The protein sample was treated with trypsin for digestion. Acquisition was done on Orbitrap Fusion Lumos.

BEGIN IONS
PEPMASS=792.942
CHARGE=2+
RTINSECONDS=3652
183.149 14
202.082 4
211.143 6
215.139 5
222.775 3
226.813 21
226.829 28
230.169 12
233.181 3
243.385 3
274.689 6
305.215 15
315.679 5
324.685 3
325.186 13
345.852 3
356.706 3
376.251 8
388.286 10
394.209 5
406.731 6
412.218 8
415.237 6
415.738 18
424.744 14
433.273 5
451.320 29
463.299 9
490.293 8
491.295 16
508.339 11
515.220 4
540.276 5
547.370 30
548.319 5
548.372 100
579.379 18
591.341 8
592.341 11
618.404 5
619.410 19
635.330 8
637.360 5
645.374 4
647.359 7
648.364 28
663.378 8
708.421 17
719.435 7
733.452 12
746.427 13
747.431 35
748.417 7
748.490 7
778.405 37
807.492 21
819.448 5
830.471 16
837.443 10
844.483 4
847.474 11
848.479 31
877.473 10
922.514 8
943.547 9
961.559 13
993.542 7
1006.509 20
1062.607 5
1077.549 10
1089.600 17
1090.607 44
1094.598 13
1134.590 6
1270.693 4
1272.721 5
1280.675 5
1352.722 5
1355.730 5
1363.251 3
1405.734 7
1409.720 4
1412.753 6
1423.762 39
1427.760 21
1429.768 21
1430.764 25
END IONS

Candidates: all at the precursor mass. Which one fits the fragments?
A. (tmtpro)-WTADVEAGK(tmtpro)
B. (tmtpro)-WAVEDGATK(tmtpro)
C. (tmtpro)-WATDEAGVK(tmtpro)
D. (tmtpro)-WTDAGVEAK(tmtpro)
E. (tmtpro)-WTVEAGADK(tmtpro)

Result: A, (tmtpro)-WTADVEAGK(tmtpro). b and y ions with a match: 15 for A, 4 for B, 8 for C, 8 for D and 6 for E.

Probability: 90%
Ion assignments: intact tag = 305.215; y1 = 451.320; a1 = 463.299; b1 = 491.295; y2 = 508.339; y3 = 579.379; b2 = 592.341; b3-H2O = 645.374; b3 = 663.378; y4 = 708.421; b4 = 778.405; y5 = 807.492; b5 = 877.473; y6 = 922.514; y7 = 993.542; b6 = 1006.509; b7 = 1077.549; y8 = 1094.598